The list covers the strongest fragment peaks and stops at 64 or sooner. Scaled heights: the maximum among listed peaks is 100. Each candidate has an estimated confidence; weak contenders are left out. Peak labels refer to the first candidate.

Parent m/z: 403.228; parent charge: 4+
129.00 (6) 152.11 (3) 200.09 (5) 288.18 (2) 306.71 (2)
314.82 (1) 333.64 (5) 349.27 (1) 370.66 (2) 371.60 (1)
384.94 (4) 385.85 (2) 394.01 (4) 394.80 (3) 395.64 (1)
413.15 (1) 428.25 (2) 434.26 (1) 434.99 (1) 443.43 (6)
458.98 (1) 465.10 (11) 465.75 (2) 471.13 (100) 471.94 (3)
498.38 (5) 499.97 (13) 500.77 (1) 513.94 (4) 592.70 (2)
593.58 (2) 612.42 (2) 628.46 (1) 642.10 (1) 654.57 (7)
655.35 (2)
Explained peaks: [(471.13, "y12+++"), (499.97, "y8++"), (465.10, "b5-H2O+ or y12-H2O+++"), (654.57, "b12++"), (443.43, "y7++"), (333.64, "y8+++"), (200.09, "b2+"), (513.94, "y13+++"), (152.11, "y2++")]
Proposed sequence: AKPEGEIEKPIDRK
Reliability: 99%
PTMs: none | Elemental formula: C70H120N20O23 | Residues the ladder does not order: P3-E6, E8-D12, R13-K14

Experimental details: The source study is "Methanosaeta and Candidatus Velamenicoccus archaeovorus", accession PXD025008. Experimental condition: run type: fraction series; organism: Methanosaeta and Candidatus Velamenicoccus archaeovorus (enrichment culture); material: cells; medium: methanogenic medium with limonene as carbon source; extract: 10 000 S pellet (10kS cells); fraction: gel slice 02. Protease used: trypsin. Acquired on LTQ Orbitrap Velos with CID. Fragment tolerance: 0.5 m/z.